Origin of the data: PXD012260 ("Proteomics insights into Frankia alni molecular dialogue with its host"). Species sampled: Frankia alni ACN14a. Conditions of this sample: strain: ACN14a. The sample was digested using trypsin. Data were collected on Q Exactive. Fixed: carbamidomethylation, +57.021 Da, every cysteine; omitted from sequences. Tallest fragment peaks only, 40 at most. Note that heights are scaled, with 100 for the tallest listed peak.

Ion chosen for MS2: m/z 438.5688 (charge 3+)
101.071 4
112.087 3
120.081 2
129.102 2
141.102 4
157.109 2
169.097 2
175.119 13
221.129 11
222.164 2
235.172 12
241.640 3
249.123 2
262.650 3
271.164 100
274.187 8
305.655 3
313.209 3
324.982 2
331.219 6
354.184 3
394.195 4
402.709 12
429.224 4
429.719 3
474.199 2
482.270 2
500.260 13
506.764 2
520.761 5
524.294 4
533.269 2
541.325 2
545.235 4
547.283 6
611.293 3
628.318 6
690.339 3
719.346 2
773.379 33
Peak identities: 175.119 (y1 +R); 274.187 (y2 +V); 547.283 (y5 +SGE); 773.379 (y7 +PE); 313.209 (b2 +RR); 157.109 (b2 2+); 541.325 (b4 +ID); 271.164 (b4 2+); 520.761 (b9 2+); 524.294 (b4-NH3); 262.650 (b4-NH3 2+); 482.270 (internal RIDP); 112.087 (imm R-NH3)
Interpretation: RRIDPESGEVR
Confidence: 0.99
Modified residues: none | Explained intensity: 61% | Bond coverage: 5 of 10 | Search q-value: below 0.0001 | From protein: Protein GrpE (grpE, Q0RBC3) | Position in protein: 5-15 | Taxon: Frankia alni | Measured neutral mass: 1312.685 Da | Residues the ladder does not order: I3-D4, P5-E6, S7-E9